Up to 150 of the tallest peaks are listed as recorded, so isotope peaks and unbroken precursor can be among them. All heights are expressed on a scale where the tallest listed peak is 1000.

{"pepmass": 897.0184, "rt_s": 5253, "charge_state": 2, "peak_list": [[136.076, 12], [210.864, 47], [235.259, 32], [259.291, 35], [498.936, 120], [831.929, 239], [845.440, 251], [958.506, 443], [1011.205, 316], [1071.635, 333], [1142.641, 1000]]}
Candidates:
1. LVAGPAAAALLAQTIEQR, probability 0.60
2. none of these, probability 0.40
Measured neutral mass: 1792.022 Da
Ion assignments:
845.44 → y7
1071.64 → y9
1142.64 → y10

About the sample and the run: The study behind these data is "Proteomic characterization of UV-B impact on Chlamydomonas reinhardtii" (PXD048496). The sample was prepared from Chlamydomonas reinhardtii. Conditions of this sample: material: cells, membrane-enriched pellet; treatment: control (UV-B blocked); time: 16 h; medium: High Salt Medium. Proteolysis: trypsin. Spectra were acquired on Q Exactive HF.